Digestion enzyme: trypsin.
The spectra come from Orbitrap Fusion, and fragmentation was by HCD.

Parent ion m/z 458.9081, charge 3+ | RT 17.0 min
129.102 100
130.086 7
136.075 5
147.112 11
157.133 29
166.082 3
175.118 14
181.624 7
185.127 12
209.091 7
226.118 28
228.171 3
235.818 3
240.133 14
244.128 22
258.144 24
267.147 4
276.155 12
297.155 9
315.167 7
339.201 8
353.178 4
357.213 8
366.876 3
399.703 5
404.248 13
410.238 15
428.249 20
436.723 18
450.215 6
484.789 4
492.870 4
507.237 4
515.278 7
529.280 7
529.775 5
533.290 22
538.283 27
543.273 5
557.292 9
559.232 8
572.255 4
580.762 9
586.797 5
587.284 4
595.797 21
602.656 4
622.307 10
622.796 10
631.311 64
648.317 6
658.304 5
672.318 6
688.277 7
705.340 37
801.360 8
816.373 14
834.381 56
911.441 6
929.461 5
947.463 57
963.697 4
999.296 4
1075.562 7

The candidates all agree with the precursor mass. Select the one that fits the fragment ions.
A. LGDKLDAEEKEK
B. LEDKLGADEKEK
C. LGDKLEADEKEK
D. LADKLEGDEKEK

D, namely LADKLEGDEKEK. Matched b and y ions stand at 6 for A, 7 for B, 7 for C and 15 for D.

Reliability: 99%
What each peak is: 129.10 (y1-H2O), 130.09 (y1-NH3), 147.11 (y1), 157.13 (a2), 185.13 (b2), 244.13 (int DK), 258.14 (y2-H2O), 267.15 (y4^2), 276.16 (y2), 315.17 (int ADK), 357.21 (int DKL), 404.25 (y3), 410.24 (b4-H2O), 428.25 (b4), 515.28 (y4-H2O), 529.28 (y9-H2O^2), 529.78 (y9-NH3^2), 533.29 (y4), 538.28 (y9^2), 586.80 (y10-H2O^2), 587.28 (y10-NH3^2), 595.80 (y10^2), 622.31 (y11-H2O^2), 622.80 (y11-NH3^2), 631.31 (y11^2), 648.32 (y5), 705.34 (y6), 816.37 (y7-H2O), 834.38 (y7), 929.46 (y8-H2O), 947.46 (y8), 1075.56 (y9)